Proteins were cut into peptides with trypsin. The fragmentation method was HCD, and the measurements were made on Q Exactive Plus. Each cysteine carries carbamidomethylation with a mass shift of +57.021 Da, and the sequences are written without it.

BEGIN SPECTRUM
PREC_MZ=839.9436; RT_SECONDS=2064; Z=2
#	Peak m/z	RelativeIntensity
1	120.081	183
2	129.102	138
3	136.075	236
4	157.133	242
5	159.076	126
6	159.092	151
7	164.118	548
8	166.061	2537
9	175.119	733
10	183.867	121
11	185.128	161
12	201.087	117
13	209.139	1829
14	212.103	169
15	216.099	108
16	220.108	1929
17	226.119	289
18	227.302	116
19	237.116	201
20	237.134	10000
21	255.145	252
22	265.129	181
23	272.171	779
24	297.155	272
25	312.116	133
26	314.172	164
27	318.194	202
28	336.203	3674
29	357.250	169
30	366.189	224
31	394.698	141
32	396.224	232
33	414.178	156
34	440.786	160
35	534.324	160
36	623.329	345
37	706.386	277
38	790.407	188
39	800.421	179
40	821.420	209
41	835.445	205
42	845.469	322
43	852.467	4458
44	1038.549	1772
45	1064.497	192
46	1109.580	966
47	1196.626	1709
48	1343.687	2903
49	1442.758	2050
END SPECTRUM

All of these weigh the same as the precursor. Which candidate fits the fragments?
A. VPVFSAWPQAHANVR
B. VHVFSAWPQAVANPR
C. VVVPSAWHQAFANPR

Pick B, VHVFSAWPQAVANPR.

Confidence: 99%
Interpreted peaks:
| m/z | ion |
|---|---|
| 120.081 | F immonium |
| 159.076 | internal SA |
| 159.092 | W immonium |
| 175.119 | y1 |
| 209.139 | a2 |
| 212.103 | internal NP |
| 226.119 | internal PQ |
| 237.134 | b2 |
| 255.145 | y2-NH3 |
| 272.171 | y2 |
| 297.155 | internal PQA |
| 318.194 | b3-H2O |
| 336.203 | b3 |
| 396.224 | internal PQAV |
| 623.329 | b6-H2O |
| 790.407 | y14++ |
| 835.445 | y8-NH3 |
| 852.467 | y8 |
| 1038.549 | y9 |
| 1109.580 | y10 |
| 1196.626 | y11 |
| 1343.687 | y12 |
| 1442.758 | y13 |